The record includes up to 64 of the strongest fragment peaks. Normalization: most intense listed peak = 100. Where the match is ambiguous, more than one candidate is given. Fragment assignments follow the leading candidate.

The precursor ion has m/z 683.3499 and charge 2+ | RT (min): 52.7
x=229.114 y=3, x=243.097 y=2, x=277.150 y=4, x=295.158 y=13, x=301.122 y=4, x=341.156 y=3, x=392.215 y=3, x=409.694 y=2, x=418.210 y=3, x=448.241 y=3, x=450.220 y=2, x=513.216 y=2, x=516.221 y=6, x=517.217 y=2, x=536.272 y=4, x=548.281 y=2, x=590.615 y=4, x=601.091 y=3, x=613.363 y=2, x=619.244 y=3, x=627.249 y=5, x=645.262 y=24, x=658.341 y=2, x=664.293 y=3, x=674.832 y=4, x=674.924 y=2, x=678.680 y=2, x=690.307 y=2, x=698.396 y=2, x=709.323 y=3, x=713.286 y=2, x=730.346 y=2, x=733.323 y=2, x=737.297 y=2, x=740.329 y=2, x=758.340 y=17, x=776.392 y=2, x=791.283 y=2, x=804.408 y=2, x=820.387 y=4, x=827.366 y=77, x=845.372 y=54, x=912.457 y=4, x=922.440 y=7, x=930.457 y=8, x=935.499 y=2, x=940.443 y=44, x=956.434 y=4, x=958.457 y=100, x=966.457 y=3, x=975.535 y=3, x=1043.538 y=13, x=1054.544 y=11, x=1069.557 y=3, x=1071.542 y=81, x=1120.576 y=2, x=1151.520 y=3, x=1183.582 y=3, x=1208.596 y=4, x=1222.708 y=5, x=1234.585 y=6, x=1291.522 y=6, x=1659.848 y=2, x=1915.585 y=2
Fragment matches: {"y(2) +YL": 295.16, "b(2) +HY": 301.12, "b(4) +SQ": 516.22, "b(5) +E": 645.26, "b(6) +L": 758.34, "b(7) +S": 845.37, "b(8) +L": 958.46, "b(9) +L": 1071.54, "b(9)++": 536.27, "b(10) +Y": 1234.59, "y(2)-H2O": 277.15, "b(5)-H2O": 627.25, "b(6)-H2O": 740.33, "b(7)-H2O": 827.37, "b(8)-H2O": 940.44, "b(9)-NH3": 1054.54, "a(6)": 730.35, "a(8)": 930.46, "a(9)": 1043.54, "prec-NH3++": 674.83, "b(4) M+1": 517.22}
Proposed peptide: HYSQELSLLYL
Confidence: very strong
PTMs: none
Theoretical neutral mass: 1364.6976 Da
Precursor error: -9.1 ppm
Share of listed intensity explained: 79%
Backbone bonds with an ion: 8 of 10
Source protein: DNA-dependent protein kinase catalytic subunit (PRKDC, P78527)
Position in protein: 3081-3091
Protein's organism: Homo sapiens
Order not shown by the fragments: H1-Y2, S3-Q4

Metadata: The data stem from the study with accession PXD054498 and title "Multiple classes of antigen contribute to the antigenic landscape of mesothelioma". The sample was prepared from Homo sapiens. Conditions of this sample: material: pleural effusion cells; clinical group: epithelioid malignant pleural mesothelioma; extract: HLA class I peptides (W6/32 immunoprecipitation). The peptides were not produced by a protease digestion step. MS/MS acquired on Bruker Daltonics timsTOF series.